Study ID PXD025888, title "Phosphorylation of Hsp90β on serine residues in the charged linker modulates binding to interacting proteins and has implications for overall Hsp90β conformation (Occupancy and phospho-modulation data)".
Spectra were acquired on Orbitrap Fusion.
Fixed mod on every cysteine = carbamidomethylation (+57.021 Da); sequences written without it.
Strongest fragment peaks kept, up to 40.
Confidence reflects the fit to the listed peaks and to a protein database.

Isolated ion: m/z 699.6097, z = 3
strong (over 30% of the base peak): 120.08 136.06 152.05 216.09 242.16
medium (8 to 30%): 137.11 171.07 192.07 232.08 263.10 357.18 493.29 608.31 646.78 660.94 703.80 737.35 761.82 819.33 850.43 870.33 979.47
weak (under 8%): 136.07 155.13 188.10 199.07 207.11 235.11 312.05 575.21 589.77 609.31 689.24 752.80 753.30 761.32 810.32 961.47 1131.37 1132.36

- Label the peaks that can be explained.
  y1 (155.13); y2 (242.16); y3 (357.18); y4 (493.29); y5 (608.31); y6 (737.35); y7 (850.43); y8 (979.47); y12++ (752.80); y13++ (810.32); y1-H2O (137.11); y8-H2O (961.47); y11-H3PO4++ (646.78); y12-H3PO4++ (703.80); y13-H3PO4++ (761.32); b2-NH3 (199.07); b5-H2O (575.21); b6-H2O (689.24); a2 (188.10); internal-SF-CO (207.11); internal-SF (235.11); internal-FD (263.10); Imm-F (120.08); y5 isotope (609.31); y12++ isotope (753.30); y13-H3PO4++ isotope (761.82)

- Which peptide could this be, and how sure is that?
  - QSFDDNDS(+79.97)EELEDK(+8.01)DSK(+8.01) (prob. 0.98)

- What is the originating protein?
  Eukaryotic translation initiation factor 5B (EIF5B, O60841), residues 106 to 122.

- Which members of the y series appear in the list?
  y1, y2, y3, y4, y5, y6, y7, y8, y12 and y13.

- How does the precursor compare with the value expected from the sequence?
  Compared with the calculated m/z (699.6099), the error amounts to -0.2 ppm.